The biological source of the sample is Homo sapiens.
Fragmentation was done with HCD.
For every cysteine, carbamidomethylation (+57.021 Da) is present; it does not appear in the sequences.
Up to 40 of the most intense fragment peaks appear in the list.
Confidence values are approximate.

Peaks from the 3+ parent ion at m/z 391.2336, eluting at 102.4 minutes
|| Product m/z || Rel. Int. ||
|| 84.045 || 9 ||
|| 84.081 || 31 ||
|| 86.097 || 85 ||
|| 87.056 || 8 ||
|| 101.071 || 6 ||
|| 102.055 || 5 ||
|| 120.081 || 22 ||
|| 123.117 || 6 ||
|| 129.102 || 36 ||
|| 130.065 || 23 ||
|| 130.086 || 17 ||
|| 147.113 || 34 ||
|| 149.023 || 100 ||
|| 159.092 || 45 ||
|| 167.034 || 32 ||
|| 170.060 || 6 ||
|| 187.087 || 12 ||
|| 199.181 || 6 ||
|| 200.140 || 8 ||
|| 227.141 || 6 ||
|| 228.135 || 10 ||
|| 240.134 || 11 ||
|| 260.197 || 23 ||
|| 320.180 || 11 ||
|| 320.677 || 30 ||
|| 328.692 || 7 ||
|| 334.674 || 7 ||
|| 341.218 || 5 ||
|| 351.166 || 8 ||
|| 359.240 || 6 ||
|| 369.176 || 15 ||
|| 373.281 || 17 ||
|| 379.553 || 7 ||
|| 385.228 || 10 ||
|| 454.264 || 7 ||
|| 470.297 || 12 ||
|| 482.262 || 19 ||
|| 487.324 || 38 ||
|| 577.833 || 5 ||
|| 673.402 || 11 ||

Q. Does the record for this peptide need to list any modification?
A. Modifications to report: none.

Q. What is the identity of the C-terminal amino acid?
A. Lysine, symbol K.

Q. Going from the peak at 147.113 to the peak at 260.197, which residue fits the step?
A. Gap 113.084: leucine or isoleucine (L/I), residue mass 113.084.

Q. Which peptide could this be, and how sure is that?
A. QKELWNLLK
Probability correct: 0.99
Runners-up: none in contention

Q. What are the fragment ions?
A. 84.045: imm(E-H2O), 84.081: imm(K-NH3), 86.097: imm(L/I), 87.056: imm(N), 101.071: a1, 102.055: imm(E), 120.081: b2-H2O++, 129.102: y1-H2O, 130.086: y1-NH3, 147.113: y1, 159.092: imm(W), 200.140: int. NL-CO, 228.135: int. NL, 240.134: b2-NH3, 260.197: y2, 328.692: y5-NH3++, 334.674: b5-NH3++, 341.218: int. NLL, 369.176: b3-NH3, 373.281: y3, 385.228: parent-H2O+++, 470.297: y4-NH3, 482.262: b4-NH3, 487.324: y4, 673.402: y5

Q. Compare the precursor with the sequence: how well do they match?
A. m/z calculated: 391.2326. Resulting error: +2.5 ppm.

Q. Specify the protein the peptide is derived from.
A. Inhibitor of nuclear factor kappa-B kinase subunit beta (IKBKB, O14920), residues 651 to 659.

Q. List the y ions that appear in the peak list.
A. y1, y2, y3, y4 and y5.